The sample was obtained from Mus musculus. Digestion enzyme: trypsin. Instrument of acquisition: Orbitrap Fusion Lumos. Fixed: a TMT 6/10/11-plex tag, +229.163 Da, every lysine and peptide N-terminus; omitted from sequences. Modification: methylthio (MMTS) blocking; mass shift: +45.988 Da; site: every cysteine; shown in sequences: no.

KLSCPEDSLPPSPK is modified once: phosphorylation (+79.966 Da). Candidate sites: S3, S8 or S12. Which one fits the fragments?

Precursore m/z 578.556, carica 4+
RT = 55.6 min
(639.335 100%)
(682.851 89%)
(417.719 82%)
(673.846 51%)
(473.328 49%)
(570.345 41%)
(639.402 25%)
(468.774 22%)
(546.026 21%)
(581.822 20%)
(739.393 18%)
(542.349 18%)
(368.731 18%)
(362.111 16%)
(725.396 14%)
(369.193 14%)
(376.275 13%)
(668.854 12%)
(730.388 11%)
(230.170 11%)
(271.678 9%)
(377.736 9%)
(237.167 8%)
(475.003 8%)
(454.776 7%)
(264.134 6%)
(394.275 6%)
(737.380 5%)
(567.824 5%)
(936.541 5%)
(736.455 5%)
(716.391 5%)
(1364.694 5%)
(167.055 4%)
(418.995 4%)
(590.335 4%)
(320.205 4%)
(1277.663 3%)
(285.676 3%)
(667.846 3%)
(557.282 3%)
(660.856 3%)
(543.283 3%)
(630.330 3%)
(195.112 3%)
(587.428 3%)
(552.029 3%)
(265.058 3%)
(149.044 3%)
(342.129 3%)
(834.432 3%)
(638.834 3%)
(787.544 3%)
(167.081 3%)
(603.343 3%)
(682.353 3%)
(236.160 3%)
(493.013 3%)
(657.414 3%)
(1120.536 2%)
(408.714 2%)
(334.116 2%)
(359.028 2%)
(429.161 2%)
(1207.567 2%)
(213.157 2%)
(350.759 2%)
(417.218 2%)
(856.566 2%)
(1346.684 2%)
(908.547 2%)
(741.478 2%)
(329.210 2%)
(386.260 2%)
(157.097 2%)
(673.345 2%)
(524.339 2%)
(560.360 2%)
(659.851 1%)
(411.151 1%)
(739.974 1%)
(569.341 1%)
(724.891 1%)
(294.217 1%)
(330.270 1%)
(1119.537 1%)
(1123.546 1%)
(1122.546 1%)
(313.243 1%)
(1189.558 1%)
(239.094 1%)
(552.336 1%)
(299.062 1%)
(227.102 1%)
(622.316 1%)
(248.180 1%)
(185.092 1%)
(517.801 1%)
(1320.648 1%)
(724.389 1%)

KLSCPEDSLPPS[Phospho]PK, modified at S12. The fragment evidence, y5(2+) at 417.719, b8(2+) at 682.851 and b9(2+) at 739.393, agrees with S12 but not with S8. The fragment evidence, y5(2+) at 417.719, b7(2+) at 639.335 and b8(2+) at 682.851, agrees with S12 but not with S3.

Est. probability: 0.99
Labelled peaks: 376.28 (y1) | 473.33 (y2) | 237.17 (y2(2+)) | 737.38 (y4) | 369.19 (y4(2+)) | 834.43 (y5) | 417.72 (y5(2+)) | 587.43 (b1) | 294.22 (b1(2+)) | 350.76 (b2(2+)) | 787.54 (b3) | 394.28 (b3(2+)) | 936.54 (b4) | 468.77 (b4(2+)) | 581.82 (b6(2+)) | 1277.66 (b7) | 639.34 (b7(2+)) | 1364.69 (b8) | 682.85 (b8(2+)) | 739.39 (b9(2+)) | 542.35 (y3-H3PO4) | 622.32 (y3-H2O) | 271.68 (y3-H3PO4(2+)) | 639.40 (y4-H3PO4) | 320.21 (y4-H3PO4(2+)) | 736.46 (y5-H3PO4) | 368.73 (y5-H3PO4(2+)) | 408.71 (y5-H2O(2+)) | 630.33 (b7-H2O(2+)) | 1346.68 (b8-H2O) | 673.85 (b8-H2O(2+)) | 730.39 (b9-H2O(2+)) | 908.55 (a4) | 195.11 (internal-PP) | 227.10 (internal-PE) | 265.06 (internal-PS[Phospho]) | 342.13 (internal-PED) | 362.11 (internal-PPS[Phospho]) | 429.16 (internal-PEDS) | 230.17 (whole tag)